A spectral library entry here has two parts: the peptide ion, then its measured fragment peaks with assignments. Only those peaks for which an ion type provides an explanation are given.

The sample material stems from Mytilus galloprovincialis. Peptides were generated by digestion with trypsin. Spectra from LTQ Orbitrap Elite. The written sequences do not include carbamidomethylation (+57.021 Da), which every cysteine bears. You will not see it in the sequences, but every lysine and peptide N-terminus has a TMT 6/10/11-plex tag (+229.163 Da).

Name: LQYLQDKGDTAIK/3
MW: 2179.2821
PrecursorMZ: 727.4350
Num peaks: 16
136.076 44 imm Y
230.171 999 tag ion
315.260 132 a1
343.255 215 b1
376.276 248 y1
443.318 55 a2
471.314 238 b2
489.362 64 y2
560.396 74 y3
606.381 66 a3
634.376 145 b3
661.446 145 y4
747.457 117 b4
833.489 94 y6
875.518 81 b5
990.550 186 b6
Reliability: 0.99